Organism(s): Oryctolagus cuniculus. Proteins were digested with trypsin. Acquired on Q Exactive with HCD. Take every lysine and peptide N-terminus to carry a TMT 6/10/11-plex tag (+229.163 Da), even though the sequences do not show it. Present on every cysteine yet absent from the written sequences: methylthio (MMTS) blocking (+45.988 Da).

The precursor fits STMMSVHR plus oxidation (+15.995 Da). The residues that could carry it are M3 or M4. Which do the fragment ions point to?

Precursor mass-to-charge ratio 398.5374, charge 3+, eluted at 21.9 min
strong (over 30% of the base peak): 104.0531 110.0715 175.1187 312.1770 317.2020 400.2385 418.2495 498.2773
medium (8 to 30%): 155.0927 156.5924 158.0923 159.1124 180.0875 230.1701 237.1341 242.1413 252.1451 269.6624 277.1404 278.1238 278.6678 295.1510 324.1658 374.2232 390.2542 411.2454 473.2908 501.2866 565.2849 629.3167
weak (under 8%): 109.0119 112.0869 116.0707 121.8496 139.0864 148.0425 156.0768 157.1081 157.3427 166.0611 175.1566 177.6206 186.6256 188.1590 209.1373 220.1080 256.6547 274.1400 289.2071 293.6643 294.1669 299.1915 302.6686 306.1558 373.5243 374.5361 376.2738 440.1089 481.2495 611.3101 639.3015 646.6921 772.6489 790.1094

M3 is the site: STM[+15.9949]MSVHR. Looking at b3 at 565.2849 and y5 at 629.3167, the match is with M3, not with M4.

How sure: 99%
Fragment annotation: 104.05 immonium M | 110.07 immonium H | 112.09 immonium R-NH3 | 156.59 y2(2+) | 157.11 y1-H2O | 158.09 y1-NH3 | 175.12 y1 | 209.14 internal-VH-CO | 230.17 whole tag | 237.13 internal-VH | 289.21 a1 | 294.17 y2-H2O | 295.15 y2-NH3 | 306.16 y5-H2O(2+) | 312.18 y2 | 317.20 b1 | 324.17 internal-SVH | 390.25 a2 | 400.24 b2-H2O | 411.25 y3 | 418.25 b2 | 481.25 y4-NH3 | 498.28 y4 | 501.29 b3-CH4SO | 565.28 b3 | 611.31 y5-H2O | 629.32 y5